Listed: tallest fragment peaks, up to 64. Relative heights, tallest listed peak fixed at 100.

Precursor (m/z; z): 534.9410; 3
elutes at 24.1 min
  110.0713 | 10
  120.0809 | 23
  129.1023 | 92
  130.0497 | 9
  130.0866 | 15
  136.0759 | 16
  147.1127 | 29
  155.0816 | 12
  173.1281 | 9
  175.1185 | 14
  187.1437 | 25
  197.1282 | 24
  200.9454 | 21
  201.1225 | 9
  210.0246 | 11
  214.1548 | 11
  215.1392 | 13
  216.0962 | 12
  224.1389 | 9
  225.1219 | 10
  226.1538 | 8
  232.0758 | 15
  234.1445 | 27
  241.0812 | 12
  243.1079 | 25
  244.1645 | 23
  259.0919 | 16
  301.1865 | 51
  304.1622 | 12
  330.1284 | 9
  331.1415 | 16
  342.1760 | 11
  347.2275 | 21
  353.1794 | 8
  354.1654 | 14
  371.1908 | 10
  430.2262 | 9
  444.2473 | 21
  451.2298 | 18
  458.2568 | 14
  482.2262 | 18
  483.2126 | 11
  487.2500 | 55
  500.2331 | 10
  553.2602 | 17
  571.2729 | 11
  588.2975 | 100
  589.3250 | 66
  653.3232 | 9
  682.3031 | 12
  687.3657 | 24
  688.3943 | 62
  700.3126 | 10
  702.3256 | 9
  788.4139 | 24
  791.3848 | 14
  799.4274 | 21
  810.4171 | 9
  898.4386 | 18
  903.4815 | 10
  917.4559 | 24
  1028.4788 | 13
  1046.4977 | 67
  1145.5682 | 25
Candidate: QLEEAESQVNQLSK (90%)
Mods: none; Monoisotopic mass: 1601.7897 Da; Bond coverage: 9 of 13; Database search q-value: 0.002; Source protein: Myosin heavy chain, muscle isoform X13 (LOC409843, A0A7M7IMM0); Residues the ladder does not order: Q1-E3, S7-Q8, N10-Q11
Interpreted peaks: 129.1023 y1-H2O | 130.0866 y1-NH3 | 147.1127 y1 | 214.1548 a2 | 224.1389 b2-H2O | 225.1219 b2-NH3 | 234.1445 y2 | 330.1284 internal EEA | 342.1760 internal QVN | 347.2275 y3 | 353.1794 b3-H2O | 354.1654 b3-NH3 | 371.1908 b3 | 458.2568 y4-NH3 | 482.2262 b4-H2O | 483.2126 b4-NH3 | 500.2331 b4 | 553.2602 b5-H2O | 571.2729 b5 | 589.3250 y5 | 682.3031 b6-H2O | 688.3943 y6 | 700.3126 b6 | 799.4274 y7-NH3 | 903.4815 y8

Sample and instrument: The sample was taken from Apis mellifera. Proteolysis was carried out with trypsin. Spectrometer: Q Exactive.